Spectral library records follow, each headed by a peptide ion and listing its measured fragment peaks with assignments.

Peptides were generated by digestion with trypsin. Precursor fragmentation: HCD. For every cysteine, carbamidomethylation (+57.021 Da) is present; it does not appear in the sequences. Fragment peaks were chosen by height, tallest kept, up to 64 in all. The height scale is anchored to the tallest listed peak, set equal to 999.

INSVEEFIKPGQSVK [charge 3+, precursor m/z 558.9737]
141.102	49	?
147.113	91	y1
157.133	72	?
159.113	176	int SV-CO
183.113	154	?
185.128	25	?
187.107	135	int SV
200.139	56	a2
202.082	89	int NS
211.108	122	b2-NH3
215.139	51	?
228.134	177	b2
229.118	65	int VE
256.129	46	?
259.091	116	int EE
283.140	138	int PGQ
297.154	28	b3-H2O
301.150	96	int NSV
316.150	70	int SVE
333.214	64	y3
352.162	26	?
361.183	69	?
369.212	80	?
388.150	42	int EEF-H2O
388.220	53	?
406.159	125	int EEF
445.191	84	int SVEE
469.243	46	int PGQSV
476.208	24	?
496.246	25	?
498.267	28	?
502.303	26	y9++
502.803	29	y9++ isotope
503.243	118	?
518.296	62	y5
542.213	29	?
566.819	86	y10++
574.252	43	?
592.263	47	?
597.333	109	y6-H2O
602.317	56	?
615.345	999	y6
622.337	88	y11-H2O++
631.342	203	y11++
680.880	89	y12++
689.277	37	?
690.340	67	?
703.365	80	?
724.394	155	y13++
724.892	234	y13++ isotope
743.442	369	y7
772.405	25	y14-H2O++
772.899	143	y14-NH3++
781.413	102	y14++
781.914	217	?
819.382	87	b7
856.524	211	y8
902.431	53	?
932.464	49	b8
933.455	58	?
1003.592	177	y9
1132.635	110	y10
1243.672	46	y11-H2O
1261.671	216	y11
Match confidence: almost certain, 99%

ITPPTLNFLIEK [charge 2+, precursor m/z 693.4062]
142.123	46	?
147.113	115	y1
171.113	51	int TP-CO
181.098	25	int TP-H2O
187.144	125	a2
195.113	13	int PP
199.108	50	int TP
199.180	25	?
215.139	81	b2
240.134	64	?
243.133	27	int IE
258.145	132	y2-H2O
276.155	144	y2
294.182	15	b3-H2O
296.161	28	int TPP
375.203	39	int LNF
381.250	11	a4
389.238	59	y3
409.246	41	b4
488.293	14	?
502.326	38	y4
523.287	58	int PPTLN
537.813	254	y9++
557.834	40	?
573.305	28	int PTLNF
577.337	36	y10-H2O++
586.340	999	y10++
642.362	23	?
649.397	27	y5
653.333	27	?
658.388	11	?
669.372	13	?
670.359	117	int PPTLNF
686.396	45	?
687.389	36	?
747.408	11	?
755.444	47	?
763.435	71	y6
766.415	28	?
782.446	15	?
783.440	181	?
790.922	55	?
799.471	24	?
847.461	14	?
868.530	11	?
876.516	97	y7
877.530	43	?
896.524	134	?
904.977	12	?
905.477	31	?
928.524	14	?
961.002	11	?
969.994	10	?
977.570	139	y8
1025.568	75	?
1026.565	77	?
1043.580	14	?
1074.618	326	y9
1171.674	173	y10
Match confidence: almost certain, 99%